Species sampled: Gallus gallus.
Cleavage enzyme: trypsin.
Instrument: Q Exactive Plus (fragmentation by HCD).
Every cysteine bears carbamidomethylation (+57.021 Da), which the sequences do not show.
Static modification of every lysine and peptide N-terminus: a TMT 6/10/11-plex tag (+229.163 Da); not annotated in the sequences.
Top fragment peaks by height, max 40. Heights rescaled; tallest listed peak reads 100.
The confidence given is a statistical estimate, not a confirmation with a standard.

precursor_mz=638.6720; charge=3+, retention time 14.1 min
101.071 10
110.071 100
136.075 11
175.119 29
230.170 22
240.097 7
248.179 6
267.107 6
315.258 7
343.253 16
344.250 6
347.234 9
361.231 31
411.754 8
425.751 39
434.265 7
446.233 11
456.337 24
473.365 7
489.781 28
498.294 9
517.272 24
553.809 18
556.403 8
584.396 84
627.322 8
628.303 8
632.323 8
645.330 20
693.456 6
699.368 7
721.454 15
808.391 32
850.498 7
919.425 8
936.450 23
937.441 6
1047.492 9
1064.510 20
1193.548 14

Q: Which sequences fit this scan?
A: ILQHEQQYQAAAER, probability 99%

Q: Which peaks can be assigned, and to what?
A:
110.071  imm H
584.396  b3
425.751  b5(2+)
808.391  y7
361.231  b4(2+)
175.119  y1
489.781  b6(2+)
517.272  y5
456.337  b2
936.450  y8
230.170  intact tag
645.330  y6
1064.510  y9
553.809  b7(2+)
343.253  b1
721.454  b4
1193.548  y10
136.075  imm Y
446.233  y4
101.071  imm Q
1047.492  y9-NH3
919.425  y8-NH3
627.322  y6-H2O
628.303  y6-NH3
556.403  a3
699.368  b9(2+)
850.498  b5
315.258  a1
267.107  int. HE
693.456  a4

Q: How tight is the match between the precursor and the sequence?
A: We calculate m/z 638.6725, so the error is -0.9 ppm.

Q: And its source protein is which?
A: Zinc finger NFX1-type containing 1 (ZNFX1, A0A8V1A0C1), residues 1062 to 1075.

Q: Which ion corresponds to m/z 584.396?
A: The ion at m/z 584.396 is b3, corresponding to the first 3 residues (ILQ), charge 1+.

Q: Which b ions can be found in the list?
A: b1, b2, b3, b4, b5, b6, b7 and b9.